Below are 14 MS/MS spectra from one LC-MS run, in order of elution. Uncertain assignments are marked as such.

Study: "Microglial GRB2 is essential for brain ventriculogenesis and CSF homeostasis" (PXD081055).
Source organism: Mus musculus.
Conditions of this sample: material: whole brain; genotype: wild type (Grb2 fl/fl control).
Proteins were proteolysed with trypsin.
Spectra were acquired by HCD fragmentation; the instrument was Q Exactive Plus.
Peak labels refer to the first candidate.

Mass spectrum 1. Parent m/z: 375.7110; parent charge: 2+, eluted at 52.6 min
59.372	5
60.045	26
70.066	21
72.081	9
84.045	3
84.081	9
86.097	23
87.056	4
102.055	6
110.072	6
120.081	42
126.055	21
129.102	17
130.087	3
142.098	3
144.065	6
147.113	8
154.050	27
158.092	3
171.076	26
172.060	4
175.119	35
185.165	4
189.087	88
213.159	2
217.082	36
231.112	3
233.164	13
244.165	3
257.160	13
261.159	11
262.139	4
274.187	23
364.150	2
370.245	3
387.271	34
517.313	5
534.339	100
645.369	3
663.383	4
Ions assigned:
| m/z | ion |
|---|---|
| 257.160 | b3 +KAG |
| 370.245 | b4 +I |
| 517.313 | b5 +F |
| 645.369 | b6 +Q |
| 217.082 | y2-NH3 |
| 364.150 | y3-NH3 |
| 60.045 | imm(S) |
| 84.045 | imm(Q-NH3) |
| 84.081 | imm(K-NH3) |
| 86.097 | imm(L/I) |
| 120.081 | imm(F) |
Proposed sequence: KAGIFQS [0.40]; else none of these [0.60]
Neutral mass: 749.407 Da

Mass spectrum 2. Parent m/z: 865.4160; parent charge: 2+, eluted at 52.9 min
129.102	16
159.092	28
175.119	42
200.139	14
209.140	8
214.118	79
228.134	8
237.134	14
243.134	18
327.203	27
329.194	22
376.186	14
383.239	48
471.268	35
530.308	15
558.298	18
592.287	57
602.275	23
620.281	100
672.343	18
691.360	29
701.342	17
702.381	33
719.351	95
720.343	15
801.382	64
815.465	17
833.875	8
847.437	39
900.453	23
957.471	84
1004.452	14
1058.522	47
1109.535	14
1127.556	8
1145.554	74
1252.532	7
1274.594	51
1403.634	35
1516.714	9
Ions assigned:
| m/z | ion |
|---|---|
| 175.119 | y1 +R |
| 471.268 | y5 |
| 558.298 | y6 +S |
| 672.343 | y7 +N |
| 801.382 | y8 +E |
| 900.453 | y9 +V |
| 957.471 | y10 +G |
| 1058.522 | y11 +T |
| 1145.554 | y12 +S |
| 1274.594 | y13 +E |
| 1403.634 | y14 +E |
| 1516.714 | y15 +L |
| 214.118 | b2 +VN |
| 327.203 | b3 +L |
| 200.139 | NL-CO internal |
| 228.134 | NL internal |
| 243.134 | LE internal |
Proposed sequence: VNLEESTGVENSPAGAR [0.90]
Taxon: Mus musculus
Neutral mass: 1728.817 Da

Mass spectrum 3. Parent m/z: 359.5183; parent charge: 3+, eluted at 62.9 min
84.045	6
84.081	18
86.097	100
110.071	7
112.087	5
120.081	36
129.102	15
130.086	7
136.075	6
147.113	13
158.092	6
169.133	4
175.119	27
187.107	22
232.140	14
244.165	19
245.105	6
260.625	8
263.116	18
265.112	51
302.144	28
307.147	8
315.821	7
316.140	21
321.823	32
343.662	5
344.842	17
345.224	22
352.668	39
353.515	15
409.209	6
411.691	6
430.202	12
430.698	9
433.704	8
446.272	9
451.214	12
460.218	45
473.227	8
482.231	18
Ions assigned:
| m/z | ion |
|---|---|
| 175.119 | y1 +R |
| 232.140 | y2 +G |
| 345.224 | y3 +L |
| 446.272 | y4 +T |
| 433.704 | y8^2+ |
| 482.231 | y9^2+ +P |
| 321.823 | y9^3+ |
| 158.092 | y1-NH3 |
| 473.227 | y9-H2O^2+ |
| 353.515 | p-H2O^3+ |
| 86.097 | imm(L/I) |
| 112.087 | imm(R-NH3) |
Proposed sequence: IPVGPETLGR with a calcium ion in place of two protons (+37.947 Da) (unlocalised) [0.90]
Taxon: Mus musculus
Neutral mass: 1075.533 Da

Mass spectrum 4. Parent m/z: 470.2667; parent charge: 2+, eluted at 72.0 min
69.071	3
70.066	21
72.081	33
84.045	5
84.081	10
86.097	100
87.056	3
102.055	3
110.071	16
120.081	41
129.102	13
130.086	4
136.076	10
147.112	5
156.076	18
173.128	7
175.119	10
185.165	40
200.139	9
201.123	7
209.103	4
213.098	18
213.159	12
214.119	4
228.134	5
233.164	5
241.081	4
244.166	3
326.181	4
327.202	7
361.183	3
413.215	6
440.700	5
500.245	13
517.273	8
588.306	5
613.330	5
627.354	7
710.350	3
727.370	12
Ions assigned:
| m/z | ion |
|---|---|
| 156.076 | y1 +H |
| 213.098 | y2 +G |
| 326.181 | y3 +L |
| 413.215 | y4 +S |
| 500.245 | y5 +S |
| 613.330 | y6 +L |
| 727.370 | y7 +N |
| 213.159 | b2 +IV |
| 327.202 | b3 +N |
| 710.350 | y7-NH3 |
| 185.165 | a2 |
| 173.128 | LS-CO internal |
| 200.139 | NL-CO internal |
| 201.123 | LS internal |
| 214.119 | VN internal |
| 228.134 | NL internal |
| 72.081 | imm(V) |
| 86.097 | imm(L/I) |
| 87.056 | imm(N) |
| 110.071 | imm(H) |
Proposed sequence: IVNLSSLGH [0.99]
Neutral mass: 938.519 Da

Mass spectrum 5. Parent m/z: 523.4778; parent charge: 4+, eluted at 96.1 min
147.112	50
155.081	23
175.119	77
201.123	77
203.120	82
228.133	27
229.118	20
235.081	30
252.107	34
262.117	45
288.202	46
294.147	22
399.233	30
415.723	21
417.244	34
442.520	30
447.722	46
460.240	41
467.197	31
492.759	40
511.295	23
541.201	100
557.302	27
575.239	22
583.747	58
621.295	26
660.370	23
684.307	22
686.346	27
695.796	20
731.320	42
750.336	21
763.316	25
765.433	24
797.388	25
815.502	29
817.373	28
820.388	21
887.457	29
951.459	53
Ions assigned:
| m/z | ion |
|---|---|
| 175.119 | y1 +R |
| 288.202 | y2 +L |
| 417.244 | y3 +E |
| 621.295 | y5 +GM[+15.9949] |
| 750.336 | y6 +E |
| 763.316 | y12^2+ |
| 252.107 | b2 +NH |
| 467.197 | b4 +QS |
| 541.201 | b9^2+ |
| 399.233 | y3-H2O |
| 557.302 | y5-CH4SO |
| 686.346 | y6-CH4SO |
| 731.320 | y12-CH4SO^2+ |
| 235.081 | b2-NH3 |
Proposed sequence: NHQSVAEYNIFEGM[+15.9949]ELR plus a calcium ion in place of two protons (+37.947 Da), site not determined [0.90]
Taxon: Mus musculus
Neutral mass: 2089.882 Da

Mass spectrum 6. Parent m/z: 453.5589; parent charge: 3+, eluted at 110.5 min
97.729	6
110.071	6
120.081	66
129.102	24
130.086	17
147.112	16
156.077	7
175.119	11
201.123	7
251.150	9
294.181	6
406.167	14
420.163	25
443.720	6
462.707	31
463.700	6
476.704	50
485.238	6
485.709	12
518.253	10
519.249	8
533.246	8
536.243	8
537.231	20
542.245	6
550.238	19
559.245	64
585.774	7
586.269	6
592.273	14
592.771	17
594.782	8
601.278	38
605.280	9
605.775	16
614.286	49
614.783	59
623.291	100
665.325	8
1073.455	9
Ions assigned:
| m/z | ion |
|---|---|
| 147.112 | y1 +K |
| 294.181 | y2 +F |
| 623.291 | y10^2+ |
| 201.123 | b2 +IS |
| 476.704 | b8^2+ |
| 533.246 | b9^2+ +L |
| 129.102 | y1-H2O |
| 130.086 | y1-NH3 |
| 614.286 | y10-H2O^2+ |
| 614.783 | y10-NH3^2+ |
| 120.081 | imm(F) |
Proposed sequence: ISKQEAQELFK and a calcium ion in place of two protons (+37.947 Da), position not fixed by the fragments [0.90]
Taxon: Mus musculus
Neutral mass: 1357.655 Da

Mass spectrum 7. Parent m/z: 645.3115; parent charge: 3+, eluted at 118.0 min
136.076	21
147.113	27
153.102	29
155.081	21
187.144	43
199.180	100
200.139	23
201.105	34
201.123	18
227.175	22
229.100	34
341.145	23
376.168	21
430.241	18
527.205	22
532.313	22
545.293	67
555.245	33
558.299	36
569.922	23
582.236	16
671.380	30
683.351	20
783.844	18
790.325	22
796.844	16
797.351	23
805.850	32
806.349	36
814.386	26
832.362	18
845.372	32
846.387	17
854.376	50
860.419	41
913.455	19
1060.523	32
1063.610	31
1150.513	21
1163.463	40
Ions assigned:
| m/z | ion |
|---|---|
| 147.113 | y1 +K |
| 545.293 | y5 |
| 846.387 | y7 +WD |
| 805.850 | y15^2+ |
| 854.376 | y16^2+ +P |
| 569.922 | y16^3+ |
| 227.175 | b2 +II |
| 796.844 | y15-H2O^2+ |
| 845.372 | y16-H2O^2+ |
| 199.180 | a2 |
| 341.145 | PGAD internal |
| 797.351 | y15-H2O^2+ isotope |
| 806.349 | y15^2+ isotope |
Proposed sequence: IIPGADADVVVWDPEATK, carrying a calcium ion in place of two protons (+37.947 Da) at an undetermined site [0.40]; else none of these [0.60]
Neutral mass: 1932.913 Da

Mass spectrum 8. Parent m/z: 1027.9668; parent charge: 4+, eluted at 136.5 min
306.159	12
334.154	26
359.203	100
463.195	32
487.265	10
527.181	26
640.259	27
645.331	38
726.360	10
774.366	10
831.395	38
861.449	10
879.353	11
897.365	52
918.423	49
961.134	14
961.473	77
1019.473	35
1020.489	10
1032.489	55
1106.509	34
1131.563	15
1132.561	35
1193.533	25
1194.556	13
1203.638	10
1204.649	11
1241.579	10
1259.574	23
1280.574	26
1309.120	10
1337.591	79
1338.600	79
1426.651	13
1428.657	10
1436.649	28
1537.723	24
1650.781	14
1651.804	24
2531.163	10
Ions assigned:
| m/z | ion |
|---|---|
| 359.203 | y3 +PSR |
| 487.265 | y4 +Q |
| 645.331 | y6 +GT |
| 774.366 | y7 +E |
| 831.395 | y8 +G |
| 918.423 | y9 +S |
| 1019.473 | y10 +T |
| 1106.509 | y11 +S |
| 1193.533 | y12 +S |
| 1280.574 | y13 +S |
| 1337.591 | y14 +G |
| 1436.649 | y15 +V |
| 1537.723 | y16 +T |
| 527.181 | b4 |
| 640.259 | b5 +I |
| 897.365 | b7 +QE |
| 1426.651 | y29-NH3^2+ |
| 879.353 | b7-H2O |
| 1338.600 | y14 isotope |
Proposed sequence: M[+15.9949]YTDIQEPMLNAAQEQFGGNPFATVGSSSTSGEGTQPSR picked at isotope +2 [0.85]; else none of these [0.15]
Taxon: Mus musculus
Neutral mass: 4107.838 Da (M+2 peak)

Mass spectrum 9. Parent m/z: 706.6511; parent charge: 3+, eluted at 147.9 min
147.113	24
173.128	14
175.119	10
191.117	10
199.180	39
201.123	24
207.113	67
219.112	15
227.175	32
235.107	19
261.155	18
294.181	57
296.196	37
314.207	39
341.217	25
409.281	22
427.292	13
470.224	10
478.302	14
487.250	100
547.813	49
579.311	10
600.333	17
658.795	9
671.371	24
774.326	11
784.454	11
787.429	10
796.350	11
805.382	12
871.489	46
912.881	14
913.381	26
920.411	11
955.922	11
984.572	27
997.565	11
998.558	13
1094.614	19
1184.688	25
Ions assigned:
| m/z | ion |
|---|---|
| 147.113 | y1 +K |
| 294.181 | y2 +F |
| 579.311 | y5 +GID |
| 235.107 | b2 +YA |
| 207.113 | a2 |
Proposed sequence: YADDSFTPAFVSTVGIDFK with a calcium ion in place of two protons (+37.947 Da) (unlocalised) [0.40]; else none of these [0.60]
Neutral mass: 2116.931 Da

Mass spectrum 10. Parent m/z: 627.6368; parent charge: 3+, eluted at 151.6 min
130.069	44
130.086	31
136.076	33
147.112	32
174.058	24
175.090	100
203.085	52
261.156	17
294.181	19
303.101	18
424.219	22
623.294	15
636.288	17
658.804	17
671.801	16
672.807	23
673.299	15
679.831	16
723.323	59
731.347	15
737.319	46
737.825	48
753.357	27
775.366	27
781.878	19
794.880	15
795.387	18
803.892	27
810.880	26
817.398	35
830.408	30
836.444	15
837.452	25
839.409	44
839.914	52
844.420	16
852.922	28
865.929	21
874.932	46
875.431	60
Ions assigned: no ion series assigned
Proposed sequence: not identified
Neutral mass: 1879.889 Da

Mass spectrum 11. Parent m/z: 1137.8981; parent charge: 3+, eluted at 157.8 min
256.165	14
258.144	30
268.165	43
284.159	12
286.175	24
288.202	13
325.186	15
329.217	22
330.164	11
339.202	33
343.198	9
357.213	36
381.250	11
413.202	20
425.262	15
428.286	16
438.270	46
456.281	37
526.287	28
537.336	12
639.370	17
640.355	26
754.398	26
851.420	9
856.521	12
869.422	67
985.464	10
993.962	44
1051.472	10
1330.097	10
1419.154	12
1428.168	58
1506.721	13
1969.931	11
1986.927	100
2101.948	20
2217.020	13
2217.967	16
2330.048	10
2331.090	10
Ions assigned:
| m/z | ion |
|---|---|
| 288.202 | y2 +LR |
| 425.262 | y3 +H |
| 640.355 | y6 +GGT |
| 1506.721 | y14 |
| 286.175 | b3 +VVS |
| 456.281 | b5 +IG |
| 268.165 | b3-H2O |
| 381.250 | b4-H2O |
| 438.270 | b5-H2O |
| 537.336 | b6-H2O |
| 428.286 | a5 |
| 258.144 | SIG internal |
| 284.159 | PVS internal |
| 330.164 | SEL internal |
| 357.213 | VSIG internal |
| 413.202 | PVSE internal |
| 526.287 | PVSEL internal |
| 639.370 | PVSELL internal |
Proposed sequence: VVSIGVPVSELLDDPCGPAGSLTSVEFCGGTHLR [0.60]; else none of these [0.40]
Neutral mass: 3410.672 Da

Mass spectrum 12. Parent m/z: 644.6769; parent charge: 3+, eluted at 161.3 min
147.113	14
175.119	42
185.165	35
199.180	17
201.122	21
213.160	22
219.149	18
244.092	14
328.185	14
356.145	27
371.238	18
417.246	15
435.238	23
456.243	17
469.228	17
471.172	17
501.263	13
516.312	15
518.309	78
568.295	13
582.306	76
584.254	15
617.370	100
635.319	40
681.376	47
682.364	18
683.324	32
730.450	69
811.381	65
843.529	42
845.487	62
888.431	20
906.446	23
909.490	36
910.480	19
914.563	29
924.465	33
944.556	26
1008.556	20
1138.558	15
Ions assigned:
| m/z | ion |
|---|---|
| 175.119 | y1 +R |
| 435.238 | y3 +LM[+15.9949] |
| 582.306 | y4 +F |
| 681.376 | y5 +V |
| 909.490 | y7 +DL |
| 1008.556 | y8 +V |
| 213.160 | b2 +VL |
| 456.243 | b4 +QD |
| 811.381 | b7 +PEE |
| 924.465 | b8 +I |
| 1138.558 | b10 +VD |
| 371.238 | y3-CH4SO |
| 518.309 | y4-CH4SO |
| 845.487 | y7-CH4SO |
| 944.556 | y8-CH4SO |
| 185.165 | a2 |
| 328.185 | IVD internal |
| 356.145 | PEE internal |
| 469.228 | PEEI internal |
| 471.172 | DPEE internal |
| 568.295 | PEEIV internal |
| 683.324 | PEEIVD internal |
Proposed sequence: VLQDPEEIVDLVFLM[+15.9949]R [0.99]
Taxon: Mus musculus
Neutral mass: 1931.009 Da

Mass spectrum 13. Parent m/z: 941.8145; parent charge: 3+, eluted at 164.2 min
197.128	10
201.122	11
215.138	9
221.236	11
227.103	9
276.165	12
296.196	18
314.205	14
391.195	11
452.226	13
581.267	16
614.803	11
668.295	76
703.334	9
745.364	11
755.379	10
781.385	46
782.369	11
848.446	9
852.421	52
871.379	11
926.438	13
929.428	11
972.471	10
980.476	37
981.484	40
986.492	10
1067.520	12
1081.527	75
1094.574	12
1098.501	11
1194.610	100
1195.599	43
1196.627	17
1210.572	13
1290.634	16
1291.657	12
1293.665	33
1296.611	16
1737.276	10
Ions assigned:
| m/z | ion |
|---|---|
| 452.226 | y3 +YNR |
| 581.267 | y4 +E |
| 668.295 | y5 +S |
| 781.385 | y6 +L |
| 391.195 | y6^2+ |
| 852.421 | y7 +A |
| 980.476 | y8 +Q |
| 1081.527 | y9 +T |
| 1194.610 | y10 +I |
| 1293.665 | y11 +V |
| 201.122 | b2 +LS |
| 314.205 | b3 +I |
| 296.196 | b3-H2O |
| 926.438 | b9-H2O |
| 197.128 | TL-H2O internal |
| 215.138 | TL internal |
| 981.484 | y8 isotope |
Proposed sequence: LSIVDDEATLNGMGLVITQALSEYNR picked at isotope +1 [0.90]
Taxon: Mus musculus
Neutral mass: 2822.422 Da (M+1 peak)

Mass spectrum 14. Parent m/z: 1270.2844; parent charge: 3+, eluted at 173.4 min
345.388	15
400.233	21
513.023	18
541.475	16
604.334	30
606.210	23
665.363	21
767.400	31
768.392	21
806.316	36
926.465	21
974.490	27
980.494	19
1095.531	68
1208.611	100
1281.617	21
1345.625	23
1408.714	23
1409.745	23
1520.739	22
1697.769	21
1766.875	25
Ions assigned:
| m/z | ion |
|---|---|
| 604.334 | y6 |
| 767.400 | y7 +Y |
| 980.494 | y9 +NV |
| 1095.531 | y10 +D |
| 1208.611 | y11 +L |
| 1408.714 | y13 +SL |
| 606.210 | b5 |
| 806.316 | b7 +LS |
| 1345.625 | b12 |
| 1520.739 | y14-NH3 |
| 1281.617 | b12-CH4SO |
Proposed sequence: LDDM[+15.9949]DLSPETLVGGENGALVEVESLLDNVYSAAVEK picked at isotope +1 [0.75]; else LDDM[+15.9949]DLSPETLVGGEN[+0.9840]GALVEVESLLDNVYSAAVEK [0.15]
Either deamidation, or the instrument picked a heavier isotope.
Taxon: Mus musculus
Neutral mass: 3807.831 Da (M+1 peak)